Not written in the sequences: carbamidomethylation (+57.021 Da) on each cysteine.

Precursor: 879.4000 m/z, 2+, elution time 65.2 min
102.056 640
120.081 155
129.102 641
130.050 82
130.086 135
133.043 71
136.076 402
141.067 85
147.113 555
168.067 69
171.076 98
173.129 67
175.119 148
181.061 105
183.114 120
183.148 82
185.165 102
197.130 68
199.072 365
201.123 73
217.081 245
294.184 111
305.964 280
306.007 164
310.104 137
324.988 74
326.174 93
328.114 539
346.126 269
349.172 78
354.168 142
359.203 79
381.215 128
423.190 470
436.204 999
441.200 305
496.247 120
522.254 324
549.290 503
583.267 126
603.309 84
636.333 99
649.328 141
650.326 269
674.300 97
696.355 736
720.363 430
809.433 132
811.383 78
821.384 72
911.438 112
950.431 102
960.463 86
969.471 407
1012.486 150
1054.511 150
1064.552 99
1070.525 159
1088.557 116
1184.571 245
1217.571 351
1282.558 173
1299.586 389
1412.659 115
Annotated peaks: 147.113: y1, 349.172: y3, 436.204: y4, 549.290: y5, 696.355: y6, 809.433: y7, 969.471: y8, 1070.525: y9, 1184.571: y10, 1299.586: y11, 1412.659: y12, 217.081: b2, 346.126: b3, 129.102: y1-H2O, 130.086: y1-NH3, 1282.558: y11-NH3, 199.072: b2-H2O, 328.114: b3-H2O, 441.200: b4-H2O, 102.056: a1, 173.129: IS-CO internal, 183.114: IS-H2O internal, 201.123: IS internal, 120.081: imm F, 133.043: imm C(cam)
Leading candidate: ESELDNTCIFISSDK
Match probability: 0.99
Modified residues: only the fixed ones
Formula: C73H116N18O30S
Calculated mass: 1756.7825 Da
Explained intensity: 58%
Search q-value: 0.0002
Protein match: Selenium metabolism protein yedf (CD630_36670, Q181S1)
Taxon: Clostridioides difficile
Observed mass: 1756.785 Da

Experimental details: The sample was taken from Clostridioides difficile 630. Conditions of this sample: strain: 630; material: spores; extract: total spore proteins, urea 8 M. enzyme=trypsin. Fragment spectra were generated by HCD and measured on Q Exactive HF.